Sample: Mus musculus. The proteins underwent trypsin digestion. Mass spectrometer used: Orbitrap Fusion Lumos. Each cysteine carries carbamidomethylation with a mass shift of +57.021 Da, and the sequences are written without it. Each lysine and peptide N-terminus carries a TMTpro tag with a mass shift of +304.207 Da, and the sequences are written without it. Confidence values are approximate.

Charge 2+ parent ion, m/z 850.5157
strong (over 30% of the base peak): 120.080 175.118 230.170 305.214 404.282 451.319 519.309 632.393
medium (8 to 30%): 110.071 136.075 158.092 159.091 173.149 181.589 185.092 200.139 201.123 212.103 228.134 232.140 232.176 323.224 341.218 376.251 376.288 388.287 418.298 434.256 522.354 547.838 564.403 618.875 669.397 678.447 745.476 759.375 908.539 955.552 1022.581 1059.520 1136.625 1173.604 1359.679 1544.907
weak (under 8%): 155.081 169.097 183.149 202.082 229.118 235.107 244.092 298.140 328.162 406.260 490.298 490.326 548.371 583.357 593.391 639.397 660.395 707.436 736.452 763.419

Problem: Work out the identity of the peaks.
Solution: 451.319 is y1+, 564.403 is y2+, 678.447 is y3+, 955.552 is y5+, 404.282 is b1+, 519.309 is b2+, 632.393 is b3+, 745.476 is b4+, 908.539 is b5+, 1022.581 is b6+, 1136.625 is b7+, 376.288 is a1+, 136.075 is imm Y, 305.214 is cleaved tag

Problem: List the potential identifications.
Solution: VDILYNNIK
Chance of being right: 99%

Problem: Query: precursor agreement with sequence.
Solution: The theoretical value, m/z 850.5156, yields a relative error of +0.2 ppm.

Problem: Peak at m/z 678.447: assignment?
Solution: m/z 678.447, ion y3+, the last 3 residues (NIK), charge 1+.

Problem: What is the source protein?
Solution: FACT complex subunit SPT16 (Supt16h, Q920B9), residues 697 to 705 (not unique: other genes encoding it, 1).

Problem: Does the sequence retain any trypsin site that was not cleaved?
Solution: No missed sites.